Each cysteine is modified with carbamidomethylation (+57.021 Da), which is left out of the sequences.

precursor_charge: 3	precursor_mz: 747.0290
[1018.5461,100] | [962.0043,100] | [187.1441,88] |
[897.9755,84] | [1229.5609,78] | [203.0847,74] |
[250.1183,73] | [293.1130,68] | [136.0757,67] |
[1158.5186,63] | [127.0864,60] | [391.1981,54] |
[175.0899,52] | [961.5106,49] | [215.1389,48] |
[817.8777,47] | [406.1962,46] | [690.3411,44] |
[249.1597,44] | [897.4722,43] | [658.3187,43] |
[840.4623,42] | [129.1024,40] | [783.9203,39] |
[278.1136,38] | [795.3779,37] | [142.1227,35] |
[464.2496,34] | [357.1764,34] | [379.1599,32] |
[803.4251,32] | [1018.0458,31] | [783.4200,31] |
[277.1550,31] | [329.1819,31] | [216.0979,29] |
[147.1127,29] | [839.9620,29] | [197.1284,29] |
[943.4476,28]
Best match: LTNYLYELASEFHSFYNK (prob. 90%)
Modified residues: none
Molecular formula: C106H147N23O31
Theoretical neutral mass: 2238.0633 Da
Intensity explained: 37%
Bond coverage: 8 of 17
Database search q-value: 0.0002
Source protein: Arginine--tRNA ligase (argS, B9L8B8)
Order not fixed by the main ion series: L1-T2, Y4-L5, Y6-L8, S10-F12, S14-N17
Assigned peaks: y_1-H2O at 129.1024; Imm-Y at 136.0757; y_1 at 147.1127; a_2 at 187.1441; b_2-H2O at 197.1284; b_2 at 215.1389; b_3 at 329.1819; int(TNY) at 379.1599; int(NYL) at 391.1981; int(LYE) at 406.1962; y_5 at 658.3187; y_6 at 795.3779; y_13^2 at 817.8777; y_9 at 1158.5186; y_10 at 1229.5609

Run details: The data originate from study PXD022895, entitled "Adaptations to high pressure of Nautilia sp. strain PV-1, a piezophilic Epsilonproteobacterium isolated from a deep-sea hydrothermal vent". Taxonomy: Nautilia sp. PV-1. Experimental condition: strain: PV-1; material: cells; genome: NZ_CP026530. The sample was digested using trypsin. The spectra were recorded on Q Exactive HF.